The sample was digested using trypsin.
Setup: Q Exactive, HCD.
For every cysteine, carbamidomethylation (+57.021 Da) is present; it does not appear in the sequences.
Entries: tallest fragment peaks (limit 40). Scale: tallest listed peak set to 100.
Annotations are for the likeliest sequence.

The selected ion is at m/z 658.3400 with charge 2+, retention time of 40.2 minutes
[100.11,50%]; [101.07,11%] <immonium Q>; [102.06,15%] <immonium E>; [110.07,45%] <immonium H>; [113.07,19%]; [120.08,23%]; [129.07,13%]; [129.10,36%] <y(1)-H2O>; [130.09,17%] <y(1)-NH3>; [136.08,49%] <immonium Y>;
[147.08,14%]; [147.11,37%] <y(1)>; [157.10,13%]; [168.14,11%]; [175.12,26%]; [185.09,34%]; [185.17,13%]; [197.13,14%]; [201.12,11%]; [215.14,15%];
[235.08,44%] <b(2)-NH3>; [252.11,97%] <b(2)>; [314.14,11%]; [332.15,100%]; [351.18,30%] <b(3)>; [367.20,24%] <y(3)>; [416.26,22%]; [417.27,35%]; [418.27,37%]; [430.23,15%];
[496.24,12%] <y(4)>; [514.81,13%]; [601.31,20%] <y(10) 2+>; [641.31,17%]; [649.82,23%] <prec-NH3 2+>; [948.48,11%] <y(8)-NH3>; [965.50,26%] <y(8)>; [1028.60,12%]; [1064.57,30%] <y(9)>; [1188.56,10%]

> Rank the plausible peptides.
NHVQEVLEGYK
Confidence in the match: secure

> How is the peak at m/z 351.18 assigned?
The ion b(3) gives the peak at m/z 351.18; it corresponds to the first 3 residues (NHV), charge 1+.

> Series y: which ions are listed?
y1, y3, y4, y8, y9 and y10.